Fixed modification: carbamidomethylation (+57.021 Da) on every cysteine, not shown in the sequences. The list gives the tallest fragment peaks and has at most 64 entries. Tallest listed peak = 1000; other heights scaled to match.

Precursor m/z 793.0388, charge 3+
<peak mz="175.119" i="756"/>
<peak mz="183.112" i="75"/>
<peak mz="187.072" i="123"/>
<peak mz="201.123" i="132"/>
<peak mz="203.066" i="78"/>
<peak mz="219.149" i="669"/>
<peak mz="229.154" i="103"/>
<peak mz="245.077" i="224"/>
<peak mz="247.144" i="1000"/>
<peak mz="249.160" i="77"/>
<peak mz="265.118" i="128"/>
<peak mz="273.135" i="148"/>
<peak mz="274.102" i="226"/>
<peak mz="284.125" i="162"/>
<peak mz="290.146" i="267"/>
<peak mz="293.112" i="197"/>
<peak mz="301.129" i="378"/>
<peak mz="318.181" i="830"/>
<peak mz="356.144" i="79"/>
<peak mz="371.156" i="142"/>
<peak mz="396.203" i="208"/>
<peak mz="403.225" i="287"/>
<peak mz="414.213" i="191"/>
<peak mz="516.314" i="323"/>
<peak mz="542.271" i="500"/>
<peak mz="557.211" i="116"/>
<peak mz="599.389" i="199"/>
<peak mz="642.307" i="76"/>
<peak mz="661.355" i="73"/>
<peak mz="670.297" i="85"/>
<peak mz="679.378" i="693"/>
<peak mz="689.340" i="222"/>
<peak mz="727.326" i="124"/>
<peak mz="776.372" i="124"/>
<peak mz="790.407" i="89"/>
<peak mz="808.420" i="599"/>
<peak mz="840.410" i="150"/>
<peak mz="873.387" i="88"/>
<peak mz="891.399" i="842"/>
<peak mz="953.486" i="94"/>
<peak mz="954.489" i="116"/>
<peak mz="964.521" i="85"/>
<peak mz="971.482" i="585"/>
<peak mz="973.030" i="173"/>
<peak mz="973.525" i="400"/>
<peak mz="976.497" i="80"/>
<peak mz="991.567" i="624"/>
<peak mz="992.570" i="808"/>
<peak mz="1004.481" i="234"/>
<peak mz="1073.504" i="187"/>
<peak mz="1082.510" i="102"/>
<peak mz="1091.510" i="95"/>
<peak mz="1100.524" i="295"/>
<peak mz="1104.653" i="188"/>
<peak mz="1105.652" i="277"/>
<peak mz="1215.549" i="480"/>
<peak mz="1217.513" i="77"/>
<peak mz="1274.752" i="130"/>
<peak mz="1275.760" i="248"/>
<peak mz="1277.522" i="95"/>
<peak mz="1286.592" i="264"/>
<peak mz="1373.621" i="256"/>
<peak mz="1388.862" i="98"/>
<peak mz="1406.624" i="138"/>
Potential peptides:
  HYLQFSDLSADEYEYLLDR (prob. 0.99)
Molecular formula: C108H153N25O36 | Theoretical neutral mass: 2376.0910 Da | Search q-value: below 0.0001
Interpreted peaks: 175.119: y1; 290.146: y2; 403.225: y3; 516.314: y4; 679.378: y5; 808.420: y6; 971.482: y7; 1100.524: y8; 1215.549: y9; 1286.592: y10; 1373.621: y11; 301.129: b2; 414.213: b3; 542.271: b4; 689.340: b5; 776.372: b6; 891.399: b7; 1004.481: b8; 1091.510: b9; 1406.624: b12; 790.407: y6-H2O; 1082.510: y8-H2O; 396.203: b3-H2O; 873.387: b7-H2O; 1073.504: b9-H2O; 273.135: a2; 183.112: LS-H2O internal; 187.072: AD internal; 201.123: LS internal; 203.066: SD internal; 245.077: DE internal; 265.118: EY-CO internal; 274.102: SAD internal; 293.112: EY internal
Likely also present: FVALPGESGELGILPGHTPLITR [z=3] - 247.144: b2; 318.181: b3; 599.389: y5; 991.567: y9; 1104.653: y10; 1274.752: y12

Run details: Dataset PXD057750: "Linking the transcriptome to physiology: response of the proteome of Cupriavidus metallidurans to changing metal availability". The biological source of the sample is Cupriavidus metallidurans CH34. The proteins had been digested by trypsin. The spectra come from Orbitrap Exploris 480, and fragmentation was by HCD.